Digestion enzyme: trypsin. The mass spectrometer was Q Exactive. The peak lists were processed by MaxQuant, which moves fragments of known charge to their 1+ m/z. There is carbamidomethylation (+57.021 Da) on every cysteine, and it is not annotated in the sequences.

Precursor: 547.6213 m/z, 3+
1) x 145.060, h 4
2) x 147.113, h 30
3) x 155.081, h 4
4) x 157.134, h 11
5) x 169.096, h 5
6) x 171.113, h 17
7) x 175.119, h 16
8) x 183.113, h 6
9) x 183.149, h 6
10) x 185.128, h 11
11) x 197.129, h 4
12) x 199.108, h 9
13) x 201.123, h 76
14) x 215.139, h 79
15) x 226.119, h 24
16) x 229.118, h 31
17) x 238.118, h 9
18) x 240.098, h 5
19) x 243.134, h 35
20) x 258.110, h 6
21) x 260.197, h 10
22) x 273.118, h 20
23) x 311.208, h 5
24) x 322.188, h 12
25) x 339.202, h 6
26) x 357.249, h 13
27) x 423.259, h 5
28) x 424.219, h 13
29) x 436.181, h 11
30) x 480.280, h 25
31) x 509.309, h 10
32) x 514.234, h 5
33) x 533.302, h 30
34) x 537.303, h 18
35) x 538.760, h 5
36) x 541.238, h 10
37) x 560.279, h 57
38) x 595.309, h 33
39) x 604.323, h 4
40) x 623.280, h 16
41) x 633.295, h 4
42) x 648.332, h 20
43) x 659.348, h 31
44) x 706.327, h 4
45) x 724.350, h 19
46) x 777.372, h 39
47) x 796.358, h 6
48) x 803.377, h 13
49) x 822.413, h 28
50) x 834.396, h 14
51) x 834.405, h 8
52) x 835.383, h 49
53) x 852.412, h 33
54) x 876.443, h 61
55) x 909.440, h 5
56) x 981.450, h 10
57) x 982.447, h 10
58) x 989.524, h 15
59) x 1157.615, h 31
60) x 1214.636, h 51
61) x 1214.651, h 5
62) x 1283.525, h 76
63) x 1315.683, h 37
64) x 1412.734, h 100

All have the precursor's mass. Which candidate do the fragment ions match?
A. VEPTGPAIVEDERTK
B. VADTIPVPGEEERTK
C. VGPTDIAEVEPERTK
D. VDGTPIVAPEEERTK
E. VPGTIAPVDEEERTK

A. b and y ions with a match: 11 for A, 3 for B, 2 for C, 2 for D and 3 for E.

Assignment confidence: 0.99
Peak labels: {"y1 +K": 147.113, "y4 +ERT": 533.302, "y5 +D": 648.332, "y6 +E": 777.372, "y7 +V": 876.443, "y8 +I": 989.524, "y10 +PA": 1157.615, "y11 +G": 1214.636, "y12 +T": 1315.683, "y13 +P": 1412.734, "b2 +VE": 229.118, "a2": 201.123, "internal GPA": 226.119, "internal GPAI": 339.202, "internal PTGPA": 424.219, "internal PTGPAI": 537.303}